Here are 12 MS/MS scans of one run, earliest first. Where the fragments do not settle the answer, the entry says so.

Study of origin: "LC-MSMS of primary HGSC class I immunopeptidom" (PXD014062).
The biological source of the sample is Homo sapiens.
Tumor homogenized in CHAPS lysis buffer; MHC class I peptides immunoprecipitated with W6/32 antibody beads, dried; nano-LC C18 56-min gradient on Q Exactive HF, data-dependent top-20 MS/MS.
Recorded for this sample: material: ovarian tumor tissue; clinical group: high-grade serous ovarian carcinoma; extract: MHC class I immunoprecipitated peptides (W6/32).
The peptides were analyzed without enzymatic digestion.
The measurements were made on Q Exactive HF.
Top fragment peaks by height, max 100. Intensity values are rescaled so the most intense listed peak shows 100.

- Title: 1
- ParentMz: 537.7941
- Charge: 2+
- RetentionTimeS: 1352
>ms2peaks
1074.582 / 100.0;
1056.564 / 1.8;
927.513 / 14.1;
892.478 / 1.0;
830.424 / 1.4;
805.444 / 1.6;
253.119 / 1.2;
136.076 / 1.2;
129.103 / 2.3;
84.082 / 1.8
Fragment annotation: 253.119: y2, 805.444: b7-NH3, 830.424: y7-NH3, 892.478: b8-NH3, 1074.582: precursor
Sequences that fit:
1. VQRRPGQSF: low

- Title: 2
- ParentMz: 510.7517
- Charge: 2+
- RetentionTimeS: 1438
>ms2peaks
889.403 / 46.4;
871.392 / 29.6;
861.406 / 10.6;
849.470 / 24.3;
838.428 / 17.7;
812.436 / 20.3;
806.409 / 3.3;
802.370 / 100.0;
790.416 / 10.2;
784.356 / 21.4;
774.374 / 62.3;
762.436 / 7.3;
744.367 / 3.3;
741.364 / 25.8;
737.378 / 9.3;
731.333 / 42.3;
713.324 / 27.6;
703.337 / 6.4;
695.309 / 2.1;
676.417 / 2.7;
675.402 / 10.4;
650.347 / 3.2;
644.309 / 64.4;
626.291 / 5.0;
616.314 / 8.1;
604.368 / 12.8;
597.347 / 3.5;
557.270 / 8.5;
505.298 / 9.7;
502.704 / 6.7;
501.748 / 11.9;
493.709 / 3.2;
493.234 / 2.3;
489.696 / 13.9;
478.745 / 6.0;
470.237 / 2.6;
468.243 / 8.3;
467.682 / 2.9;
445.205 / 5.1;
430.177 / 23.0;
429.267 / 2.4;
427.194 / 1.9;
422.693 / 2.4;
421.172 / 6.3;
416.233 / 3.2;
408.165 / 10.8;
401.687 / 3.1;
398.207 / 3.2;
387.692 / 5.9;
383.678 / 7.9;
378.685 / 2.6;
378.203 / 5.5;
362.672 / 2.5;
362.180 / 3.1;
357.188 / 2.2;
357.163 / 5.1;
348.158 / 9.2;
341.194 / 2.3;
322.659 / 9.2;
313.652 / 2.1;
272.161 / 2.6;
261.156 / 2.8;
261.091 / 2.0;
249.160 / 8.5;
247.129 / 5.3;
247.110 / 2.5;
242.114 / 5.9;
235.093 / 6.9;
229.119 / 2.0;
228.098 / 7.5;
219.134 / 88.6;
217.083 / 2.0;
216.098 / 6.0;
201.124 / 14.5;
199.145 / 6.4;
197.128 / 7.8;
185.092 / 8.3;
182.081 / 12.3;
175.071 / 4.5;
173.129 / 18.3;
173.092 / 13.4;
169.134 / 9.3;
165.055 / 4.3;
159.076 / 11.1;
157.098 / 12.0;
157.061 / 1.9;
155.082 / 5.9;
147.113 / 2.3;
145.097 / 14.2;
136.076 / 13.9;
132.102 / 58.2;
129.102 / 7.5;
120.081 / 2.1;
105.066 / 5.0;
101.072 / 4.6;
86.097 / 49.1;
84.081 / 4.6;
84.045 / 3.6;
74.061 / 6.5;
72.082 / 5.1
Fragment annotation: 84.045: E-H2O immonium, 86.097: L/I immonium, 132.102: y1, 157.061: internal-SS-H2O, 157.098: a2, 159.076: internal-SA, 175.071: internal-SS, 185.092: b2, 201.124: y2-H2O, 217.083: internal-ES, 219.134: y2, 272.161: y3-H2O, 313.652: b6-H2O^2+, 341.194: b3, 357.163: b7-H2O^2+, 401.687: b8^2+, 445.205: b9^2+, 470.237: b4, 501.748: precursor-H2O^2+, 557.270: b5, 626.291: b6-H2O, 703.337: a7, 713.324: b7-H2O, 731.333: b7, 774.374: a8, 784.356: b8-H2O, 802.370: b8, 861.406: a9, 871.392: b9-H2O, 889.403: b9
Sequences that fit:
1. SPRESSSASL: very high

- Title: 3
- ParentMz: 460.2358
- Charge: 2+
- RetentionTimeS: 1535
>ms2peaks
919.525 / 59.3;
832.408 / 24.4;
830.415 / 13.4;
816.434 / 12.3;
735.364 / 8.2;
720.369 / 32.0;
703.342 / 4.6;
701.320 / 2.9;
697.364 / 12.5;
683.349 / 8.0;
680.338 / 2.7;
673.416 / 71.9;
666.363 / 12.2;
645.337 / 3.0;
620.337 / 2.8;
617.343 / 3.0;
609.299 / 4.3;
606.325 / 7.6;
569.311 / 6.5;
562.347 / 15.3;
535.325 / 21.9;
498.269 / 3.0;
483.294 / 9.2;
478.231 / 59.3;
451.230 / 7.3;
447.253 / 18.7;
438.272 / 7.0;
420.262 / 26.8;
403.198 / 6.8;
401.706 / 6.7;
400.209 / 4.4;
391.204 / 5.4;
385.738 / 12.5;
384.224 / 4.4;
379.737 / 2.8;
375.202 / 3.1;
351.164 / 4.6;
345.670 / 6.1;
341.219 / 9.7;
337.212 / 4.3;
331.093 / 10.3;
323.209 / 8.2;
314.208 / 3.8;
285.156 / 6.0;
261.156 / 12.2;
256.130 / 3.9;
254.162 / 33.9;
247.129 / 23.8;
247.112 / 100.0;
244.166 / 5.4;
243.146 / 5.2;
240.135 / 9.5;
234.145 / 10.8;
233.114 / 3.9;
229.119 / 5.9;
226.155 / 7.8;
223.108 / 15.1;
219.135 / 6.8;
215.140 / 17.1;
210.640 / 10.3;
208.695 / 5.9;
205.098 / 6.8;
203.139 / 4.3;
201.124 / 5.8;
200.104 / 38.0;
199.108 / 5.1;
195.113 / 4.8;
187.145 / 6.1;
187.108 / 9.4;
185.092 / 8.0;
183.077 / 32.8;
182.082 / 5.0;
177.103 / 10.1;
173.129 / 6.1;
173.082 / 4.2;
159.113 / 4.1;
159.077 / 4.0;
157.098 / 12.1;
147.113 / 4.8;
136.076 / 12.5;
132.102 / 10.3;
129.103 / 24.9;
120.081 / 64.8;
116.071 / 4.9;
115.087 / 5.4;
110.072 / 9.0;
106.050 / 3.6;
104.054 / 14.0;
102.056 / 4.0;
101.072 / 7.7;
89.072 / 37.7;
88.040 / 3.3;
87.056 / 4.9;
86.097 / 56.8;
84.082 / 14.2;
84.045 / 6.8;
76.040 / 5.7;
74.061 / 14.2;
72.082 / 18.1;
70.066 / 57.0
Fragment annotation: 70.066: P immonium, 74.061: T immonium, 76.040: y1, 84.045: Q-NH3 immonium, 84.082: K-NH3 immonium, 87.056: N immonium, 101.072: Q immonium, 120.081: F immonium, 183.077: b2-NH3, 200.104: b2, 205.098: y2-H2O, 223.108: y2, 256.130: internal-PTG, 384.224: internal-KPTG, 403.198: internal-PTGF, 451.230: precursor-H2O^2+, 478.231: y5, 606.325: y6, 680.338: b7-NH3, 697.364: b7, 703.342: y7-NH3, 720.369: y7, 830.415: y8-H2O
Sequences that fit:
1. AQNKPTGFG: very high

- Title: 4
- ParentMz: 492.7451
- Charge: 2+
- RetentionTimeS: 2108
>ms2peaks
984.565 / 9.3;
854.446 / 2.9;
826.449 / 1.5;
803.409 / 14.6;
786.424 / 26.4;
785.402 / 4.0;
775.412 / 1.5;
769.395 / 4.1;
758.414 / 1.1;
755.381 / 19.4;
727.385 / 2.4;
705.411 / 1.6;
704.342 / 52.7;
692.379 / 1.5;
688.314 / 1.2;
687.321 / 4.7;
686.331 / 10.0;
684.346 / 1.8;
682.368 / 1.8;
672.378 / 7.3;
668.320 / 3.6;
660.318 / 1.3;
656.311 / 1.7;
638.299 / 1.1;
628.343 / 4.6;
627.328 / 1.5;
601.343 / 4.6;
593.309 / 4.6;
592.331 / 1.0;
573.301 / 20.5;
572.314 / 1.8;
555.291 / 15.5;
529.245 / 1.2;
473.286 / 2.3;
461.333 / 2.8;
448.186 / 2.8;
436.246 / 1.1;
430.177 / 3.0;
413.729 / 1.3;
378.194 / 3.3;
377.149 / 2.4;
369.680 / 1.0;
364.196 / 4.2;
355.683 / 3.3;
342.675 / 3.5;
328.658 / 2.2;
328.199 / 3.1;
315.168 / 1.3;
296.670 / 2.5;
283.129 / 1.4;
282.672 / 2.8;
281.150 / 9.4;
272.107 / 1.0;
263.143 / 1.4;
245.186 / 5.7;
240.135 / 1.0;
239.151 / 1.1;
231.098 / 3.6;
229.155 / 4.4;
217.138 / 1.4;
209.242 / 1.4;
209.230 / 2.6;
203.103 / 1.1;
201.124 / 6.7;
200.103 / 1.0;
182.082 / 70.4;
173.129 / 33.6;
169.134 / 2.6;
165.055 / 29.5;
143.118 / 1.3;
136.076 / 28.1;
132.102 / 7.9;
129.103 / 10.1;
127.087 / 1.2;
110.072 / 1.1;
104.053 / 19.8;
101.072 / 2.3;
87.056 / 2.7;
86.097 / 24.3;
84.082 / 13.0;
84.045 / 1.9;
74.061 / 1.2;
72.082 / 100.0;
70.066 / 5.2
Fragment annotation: 72.082: V immonium, 74.061: T immonium, 84.045: Q-NH3 immonium, 84.082: K-NH3 immonium, 101.072: Q immonium, 104.053: M immonium, 136.076: Y immonium, 182.082: y1, 200.103: internal-QA, 239.151: b2-H2O, 240.135: b2-NH3, 281.150: y2, 328.199: b3, 377.149: internal-SGTM, 555.291: b6-H2O, 573.301: b6, 686.331: b7-H2O, 687.321: b7-NH3, 704.342: b7, 775.412: a8, 785.402: b8-H2O, 803.409: b8
Sequences that fit:
1. KQASGTMVY: very high

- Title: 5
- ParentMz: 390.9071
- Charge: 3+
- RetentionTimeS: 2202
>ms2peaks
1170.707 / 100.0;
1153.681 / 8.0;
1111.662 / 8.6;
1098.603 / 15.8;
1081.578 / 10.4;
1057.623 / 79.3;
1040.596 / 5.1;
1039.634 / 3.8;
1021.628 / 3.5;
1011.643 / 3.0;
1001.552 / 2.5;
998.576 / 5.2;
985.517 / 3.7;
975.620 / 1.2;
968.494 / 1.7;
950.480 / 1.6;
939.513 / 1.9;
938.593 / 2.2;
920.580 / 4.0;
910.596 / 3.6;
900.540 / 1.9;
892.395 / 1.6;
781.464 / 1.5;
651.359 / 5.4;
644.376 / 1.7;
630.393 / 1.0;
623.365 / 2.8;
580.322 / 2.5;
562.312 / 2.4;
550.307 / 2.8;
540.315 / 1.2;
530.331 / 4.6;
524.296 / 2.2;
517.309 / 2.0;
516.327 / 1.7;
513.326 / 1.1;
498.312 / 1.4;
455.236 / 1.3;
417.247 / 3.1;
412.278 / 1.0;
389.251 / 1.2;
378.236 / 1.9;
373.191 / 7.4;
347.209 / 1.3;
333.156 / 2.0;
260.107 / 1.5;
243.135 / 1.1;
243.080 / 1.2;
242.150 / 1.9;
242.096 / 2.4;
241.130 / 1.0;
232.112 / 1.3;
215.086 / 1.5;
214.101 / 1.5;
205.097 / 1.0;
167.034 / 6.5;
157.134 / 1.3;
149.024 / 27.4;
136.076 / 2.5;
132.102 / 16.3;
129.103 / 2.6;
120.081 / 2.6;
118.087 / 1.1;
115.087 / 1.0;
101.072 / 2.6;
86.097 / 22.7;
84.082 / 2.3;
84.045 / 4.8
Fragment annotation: 84.045: E-H2O immonium, 86.097: L/I immonium, 101.072: Q immonium, 132.102: y1, 389.251: y3, 412.278: b3, 517.309: y4, 524.296: b4-NH3, 630.393: y5, 1170.707: precursor
Sequences that fit:
1. RVRELQTRL: high

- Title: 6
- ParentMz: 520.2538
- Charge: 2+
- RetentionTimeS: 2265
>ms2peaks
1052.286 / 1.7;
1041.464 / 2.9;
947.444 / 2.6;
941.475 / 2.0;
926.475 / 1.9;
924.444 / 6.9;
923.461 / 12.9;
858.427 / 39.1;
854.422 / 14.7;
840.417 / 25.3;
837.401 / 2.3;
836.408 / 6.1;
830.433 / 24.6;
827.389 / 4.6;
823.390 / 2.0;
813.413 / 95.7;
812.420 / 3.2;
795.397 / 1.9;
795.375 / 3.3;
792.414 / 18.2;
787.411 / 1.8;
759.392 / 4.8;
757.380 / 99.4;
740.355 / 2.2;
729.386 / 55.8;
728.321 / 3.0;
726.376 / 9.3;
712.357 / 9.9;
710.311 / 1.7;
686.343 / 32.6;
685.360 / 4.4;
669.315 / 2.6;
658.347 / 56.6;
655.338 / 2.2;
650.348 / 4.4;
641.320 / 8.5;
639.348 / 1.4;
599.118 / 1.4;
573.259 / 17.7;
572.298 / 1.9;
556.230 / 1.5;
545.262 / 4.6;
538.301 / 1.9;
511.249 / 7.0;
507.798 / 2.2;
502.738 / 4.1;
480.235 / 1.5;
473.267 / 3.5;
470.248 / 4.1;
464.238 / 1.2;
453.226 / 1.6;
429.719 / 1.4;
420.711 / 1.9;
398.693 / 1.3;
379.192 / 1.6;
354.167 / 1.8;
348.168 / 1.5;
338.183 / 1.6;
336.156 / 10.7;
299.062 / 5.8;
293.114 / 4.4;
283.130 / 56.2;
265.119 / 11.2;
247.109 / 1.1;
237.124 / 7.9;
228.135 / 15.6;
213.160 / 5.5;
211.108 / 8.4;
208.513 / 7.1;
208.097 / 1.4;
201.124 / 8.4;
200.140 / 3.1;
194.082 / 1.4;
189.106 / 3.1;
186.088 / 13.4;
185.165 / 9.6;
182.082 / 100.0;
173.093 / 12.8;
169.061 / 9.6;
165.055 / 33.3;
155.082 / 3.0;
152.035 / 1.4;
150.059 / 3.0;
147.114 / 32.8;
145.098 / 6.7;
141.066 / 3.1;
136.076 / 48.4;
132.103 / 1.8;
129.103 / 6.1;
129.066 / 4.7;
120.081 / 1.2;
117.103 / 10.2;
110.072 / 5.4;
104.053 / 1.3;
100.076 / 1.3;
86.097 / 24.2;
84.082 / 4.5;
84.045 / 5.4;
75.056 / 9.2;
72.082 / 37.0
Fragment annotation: 84.045: Q-NH3 immonium, 86.097: L/I immonium, 136.076: Y immonium, 145.098: internal-AT-CO, 155.082: internal-AT-H2O, 169.061: b2-NH3, 173.093: internal-AT, 182.082: y1, 186.088: b2, 265.119: y2-H2O, 283.130: y2, 336.156: y3-H2O, 354.167: y3, 379.192: b7^2+, 420.711: b8-H2O^2+, 429.719: b8^2+, 453.226: b4-NH3, 470.248: b4, 511.249: precursor-H2O^2+, 545.262: a5, 556.230: b5-NH3, 573.259: b5, 658.347: a6, 669.315: b6-NH3, 686.343: b6, 729.386: a7, 740.355: b7-NH3, 757.380: b7, 830.433: a8, 836.408: y7-H2O, 837.401: y7-NH3, 840.417: b8-H2O, 854.422: y7, 858.427: b8
Sequences that fit:
1. GQQRCIATY: very high

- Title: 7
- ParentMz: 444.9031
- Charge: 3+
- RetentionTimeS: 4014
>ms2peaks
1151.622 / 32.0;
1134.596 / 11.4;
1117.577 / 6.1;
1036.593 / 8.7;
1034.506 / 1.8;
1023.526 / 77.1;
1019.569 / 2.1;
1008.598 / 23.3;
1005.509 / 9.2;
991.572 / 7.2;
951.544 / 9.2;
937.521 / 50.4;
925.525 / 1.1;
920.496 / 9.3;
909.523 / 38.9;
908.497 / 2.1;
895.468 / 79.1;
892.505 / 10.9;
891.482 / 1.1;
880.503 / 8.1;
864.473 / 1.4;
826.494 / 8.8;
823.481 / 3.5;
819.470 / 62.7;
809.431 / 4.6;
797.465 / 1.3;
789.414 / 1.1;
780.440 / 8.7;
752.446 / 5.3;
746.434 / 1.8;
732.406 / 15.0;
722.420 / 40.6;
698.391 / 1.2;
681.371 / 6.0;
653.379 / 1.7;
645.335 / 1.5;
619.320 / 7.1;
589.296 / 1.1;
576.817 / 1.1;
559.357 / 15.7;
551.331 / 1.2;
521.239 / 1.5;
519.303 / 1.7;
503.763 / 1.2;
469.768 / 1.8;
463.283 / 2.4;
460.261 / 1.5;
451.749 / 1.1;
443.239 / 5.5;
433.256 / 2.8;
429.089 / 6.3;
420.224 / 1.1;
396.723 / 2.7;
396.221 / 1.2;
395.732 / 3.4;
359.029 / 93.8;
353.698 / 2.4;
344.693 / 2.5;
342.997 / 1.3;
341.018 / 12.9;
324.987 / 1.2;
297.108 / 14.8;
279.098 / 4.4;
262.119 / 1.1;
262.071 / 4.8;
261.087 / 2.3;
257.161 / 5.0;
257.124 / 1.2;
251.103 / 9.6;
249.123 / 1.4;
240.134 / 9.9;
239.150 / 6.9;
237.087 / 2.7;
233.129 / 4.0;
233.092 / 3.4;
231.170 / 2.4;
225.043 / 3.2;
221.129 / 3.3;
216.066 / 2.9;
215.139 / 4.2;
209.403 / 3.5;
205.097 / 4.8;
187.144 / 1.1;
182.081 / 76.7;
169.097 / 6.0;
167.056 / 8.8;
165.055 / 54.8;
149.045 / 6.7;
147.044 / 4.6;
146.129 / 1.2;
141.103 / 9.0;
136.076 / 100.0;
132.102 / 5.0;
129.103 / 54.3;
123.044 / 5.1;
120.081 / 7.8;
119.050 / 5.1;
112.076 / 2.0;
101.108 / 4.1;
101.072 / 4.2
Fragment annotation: 101.072: Q immonium, 101.108: a1, 120.081: F immonium, 136.076: Y immonium, 182.081: y1, 239.150: b2-H2O, 240.134: b2-NH3, 257.161: b2, 279.098: y2-H2O, 297.108: y2, 395.732: b6^2+, 420.224: b3, 433.256: internal-YIR, 460.261: b7-H2O^2+, 895.468: y7-H2O, 920.496: b7-NH3, 937.521: b7, 1008.598: a8, 1019.569: b8-NH3, 1036.593: b8, 1134.596: b9-NH3, 1151.622: b9
Sequences that fit:
1. KQYIRTFVDY: very high

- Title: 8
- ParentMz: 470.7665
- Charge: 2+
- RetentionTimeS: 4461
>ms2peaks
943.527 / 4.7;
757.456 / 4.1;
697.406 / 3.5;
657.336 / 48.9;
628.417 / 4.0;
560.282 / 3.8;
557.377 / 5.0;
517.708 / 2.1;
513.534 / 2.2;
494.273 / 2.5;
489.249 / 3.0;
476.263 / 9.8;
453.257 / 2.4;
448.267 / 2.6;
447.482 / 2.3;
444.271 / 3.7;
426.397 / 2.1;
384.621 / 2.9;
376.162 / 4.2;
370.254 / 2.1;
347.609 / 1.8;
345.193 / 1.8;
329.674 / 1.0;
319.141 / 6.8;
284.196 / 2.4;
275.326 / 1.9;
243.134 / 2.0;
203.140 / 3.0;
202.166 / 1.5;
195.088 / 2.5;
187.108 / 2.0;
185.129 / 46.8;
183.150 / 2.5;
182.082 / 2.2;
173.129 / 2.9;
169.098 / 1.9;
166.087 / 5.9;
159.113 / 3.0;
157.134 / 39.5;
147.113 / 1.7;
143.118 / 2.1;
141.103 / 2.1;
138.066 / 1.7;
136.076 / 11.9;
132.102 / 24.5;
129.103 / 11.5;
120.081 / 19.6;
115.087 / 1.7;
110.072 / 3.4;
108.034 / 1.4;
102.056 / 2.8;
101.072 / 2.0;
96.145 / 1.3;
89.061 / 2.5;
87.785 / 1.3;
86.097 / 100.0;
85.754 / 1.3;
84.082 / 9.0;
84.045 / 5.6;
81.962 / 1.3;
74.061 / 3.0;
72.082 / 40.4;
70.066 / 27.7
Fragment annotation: 70.066: P immonium, 72.082: V immonium, 86.097: L/I immonium, 110.072: H immonium, 136.076: Y immonium, 141.103: internal-PA-CO, 157.134: a2, 169.098: internal-PA, 182.082: y1, 185.129: b2, 195.088: internal-GH, 284.196: b3, 319.141: y2, 376.162: y3, 476.263: internal-PALGH, 489.249: y4, 560.282: y5, 657.336: y6
Sequences that fit:
1. ALVPALGHY: very high

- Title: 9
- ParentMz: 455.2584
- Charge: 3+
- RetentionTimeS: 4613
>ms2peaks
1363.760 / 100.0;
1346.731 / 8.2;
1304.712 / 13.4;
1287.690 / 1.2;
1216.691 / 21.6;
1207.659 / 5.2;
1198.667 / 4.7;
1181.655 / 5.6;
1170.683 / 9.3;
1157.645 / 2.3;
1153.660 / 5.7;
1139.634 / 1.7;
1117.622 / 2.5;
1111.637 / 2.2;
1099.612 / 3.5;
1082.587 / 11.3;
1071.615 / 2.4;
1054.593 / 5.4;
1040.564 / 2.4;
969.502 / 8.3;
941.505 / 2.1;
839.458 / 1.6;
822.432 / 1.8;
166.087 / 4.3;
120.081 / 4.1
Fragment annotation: 120.081: F immonium, 166.087: y1, 822.432: b7-NH3, 839.458: b7, 969.502: b8-NH3, 1071.615: a9, 1082.587: b9-NH3, 1099.612: b9, 1181.655: b10-NH3, 1207.659: y10, 1363.760: precursor
Sequences that fit:
1. RPREGSRFLVF: high

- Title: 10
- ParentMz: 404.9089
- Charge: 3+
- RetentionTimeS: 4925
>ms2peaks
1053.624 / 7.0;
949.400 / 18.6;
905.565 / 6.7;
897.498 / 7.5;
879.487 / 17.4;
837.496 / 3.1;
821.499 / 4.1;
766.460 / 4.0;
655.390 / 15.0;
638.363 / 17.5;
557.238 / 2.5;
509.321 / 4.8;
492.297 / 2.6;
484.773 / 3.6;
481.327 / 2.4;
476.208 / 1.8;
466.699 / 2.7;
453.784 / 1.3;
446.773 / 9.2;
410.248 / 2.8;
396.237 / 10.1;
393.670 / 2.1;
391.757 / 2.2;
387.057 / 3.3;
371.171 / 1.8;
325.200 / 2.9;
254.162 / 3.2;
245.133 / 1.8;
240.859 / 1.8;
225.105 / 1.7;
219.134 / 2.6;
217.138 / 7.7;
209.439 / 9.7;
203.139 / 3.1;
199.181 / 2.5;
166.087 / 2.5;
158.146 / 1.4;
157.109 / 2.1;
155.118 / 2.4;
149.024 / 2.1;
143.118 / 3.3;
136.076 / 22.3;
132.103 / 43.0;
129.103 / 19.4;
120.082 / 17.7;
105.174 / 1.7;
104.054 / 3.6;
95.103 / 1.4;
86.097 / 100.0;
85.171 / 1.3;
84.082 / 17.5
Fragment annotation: 84.082: K-NH3 immonium, 86.097: L/I immonium, 104.054: M immonium, 132.103: y1, 203.139: y2, 217.138: internal-MI-CO, 245.133: internal-MI, 254.162: b2, 325.200: b3, 396.237: b4, 481.327: a5, 492.297: b5-NH3, 509.321: b5, 638.363: b6, 766.460: b7, 879.487: b8-H2O, 897.498: b8
Sequences that fit:
1. RPAALEKMIAL: very high

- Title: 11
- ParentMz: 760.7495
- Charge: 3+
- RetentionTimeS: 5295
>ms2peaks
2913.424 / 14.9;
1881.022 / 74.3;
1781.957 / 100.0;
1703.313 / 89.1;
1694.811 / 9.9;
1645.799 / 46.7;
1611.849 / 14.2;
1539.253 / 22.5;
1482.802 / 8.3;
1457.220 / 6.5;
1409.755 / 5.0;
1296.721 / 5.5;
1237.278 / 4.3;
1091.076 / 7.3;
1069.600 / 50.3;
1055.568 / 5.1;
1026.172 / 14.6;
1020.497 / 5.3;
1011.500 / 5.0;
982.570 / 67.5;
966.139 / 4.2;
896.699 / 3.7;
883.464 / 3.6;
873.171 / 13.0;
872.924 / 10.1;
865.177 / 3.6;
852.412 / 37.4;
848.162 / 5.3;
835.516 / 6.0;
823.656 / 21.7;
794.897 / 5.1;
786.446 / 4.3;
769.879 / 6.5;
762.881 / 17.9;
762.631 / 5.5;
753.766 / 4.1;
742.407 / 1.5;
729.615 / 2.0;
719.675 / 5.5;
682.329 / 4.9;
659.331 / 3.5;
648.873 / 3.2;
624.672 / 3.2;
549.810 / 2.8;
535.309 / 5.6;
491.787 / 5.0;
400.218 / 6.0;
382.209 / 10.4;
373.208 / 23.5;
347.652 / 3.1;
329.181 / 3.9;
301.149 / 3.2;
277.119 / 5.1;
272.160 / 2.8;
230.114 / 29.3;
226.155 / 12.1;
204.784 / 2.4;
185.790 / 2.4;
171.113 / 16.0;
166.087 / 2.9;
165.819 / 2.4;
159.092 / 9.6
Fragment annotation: 159.092: W immonium, 171.113: b2, 226.155: internal-PK, 230.114: internal-TQ, 272.160: b3, 301.149: internal-ATQ, 329.181: internal-TQV, 373.208: y3, 382.209: b4-H2O, 400.218: b4, 491.787: y9^2+, 535.309: y10^2+, 648.873: y12^2+, 786.446: y7, 982.570: y9, 1055.568: y19^2+, 1069.600: y10, 1091.076: y20^2+, 1296.721: y12, 1482.802: y13, 1611.849: y14, 1781.957: y16, 1881.022: y17
Sequences that fit:
1. VATQVGIEWNLSPVGRVTPKE: very high

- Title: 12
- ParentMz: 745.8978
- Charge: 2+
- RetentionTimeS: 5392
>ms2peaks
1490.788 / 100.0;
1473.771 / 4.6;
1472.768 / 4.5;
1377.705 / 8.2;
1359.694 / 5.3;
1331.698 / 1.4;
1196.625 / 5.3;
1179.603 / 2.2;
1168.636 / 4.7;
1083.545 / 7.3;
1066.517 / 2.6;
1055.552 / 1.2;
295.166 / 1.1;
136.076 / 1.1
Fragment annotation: 136.076: Y immonium, 295.166: y2, 1055.552: a9, 1066.517: b9-NH3, 1083.545: b9, 1168.636: a10, 1179.603: b10-NH3, 1196.625: b10, 1331.698: a11, 1359.694: b11, 1490.788: precursor
Sequences that fit:
1. RPRSNSAWQIYL: high